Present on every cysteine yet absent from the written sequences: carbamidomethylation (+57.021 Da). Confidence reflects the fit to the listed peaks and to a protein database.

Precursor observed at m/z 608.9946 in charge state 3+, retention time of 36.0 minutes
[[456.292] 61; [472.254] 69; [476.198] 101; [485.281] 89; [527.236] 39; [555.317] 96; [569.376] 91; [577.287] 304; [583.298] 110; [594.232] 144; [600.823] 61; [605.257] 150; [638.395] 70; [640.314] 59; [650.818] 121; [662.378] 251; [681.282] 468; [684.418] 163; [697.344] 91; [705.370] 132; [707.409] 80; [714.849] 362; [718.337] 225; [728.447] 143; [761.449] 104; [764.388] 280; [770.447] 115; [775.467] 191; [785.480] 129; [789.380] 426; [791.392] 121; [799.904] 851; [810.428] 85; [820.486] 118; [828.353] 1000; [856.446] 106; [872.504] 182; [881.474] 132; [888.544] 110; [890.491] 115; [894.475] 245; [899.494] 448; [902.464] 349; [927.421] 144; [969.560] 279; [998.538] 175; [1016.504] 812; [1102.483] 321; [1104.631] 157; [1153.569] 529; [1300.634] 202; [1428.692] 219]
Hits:
- LIAVGAFHNLALEEDGR: almost certain
Mods: none; Elemental formula: C81H129N23O25; Calculated mass: 1823.9530 Da; Error: +4.9 ppm; Explained intensity: 44%; Cleavages seen: 11 of 16; Observed mass: 1823.962 Da
Peaks accounted for: 605.257 y(5) | 718.337 y(6) | 789.380 y(7) | 902.464 y(8) | 1016.504 y(9) | 1153.569 y(10) | 577.287 y(10)(2+) | 1300.634 y(11) | 650.818 y(11)(2+) | 1428.692 y(13) | 714.849 y(13)(2+) | 764.388 y(14)(2+) | 799.904 y(15)(2+) | 856.446 y(16)(2+) | 791.392 y(15)-NH3(2+)

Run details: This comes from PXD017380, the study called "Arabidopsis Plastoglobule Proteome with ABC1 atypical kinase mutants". The sample under study is from Arabidopsis thaliana. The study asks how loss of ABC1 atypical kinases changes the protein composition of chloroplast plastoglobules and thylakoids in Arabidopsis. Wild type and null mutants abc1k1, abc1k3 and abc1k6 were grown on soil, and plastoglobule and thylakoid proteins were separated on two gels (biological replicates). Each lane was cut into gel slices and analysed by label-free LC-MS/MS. Sample details: strain: Col-0; time: 2.5 weeks growth; medium: soil, 16 hour photoperiod. The protein sample was treated with trypsin for digestion. Acquisition instrument: Q Exactive.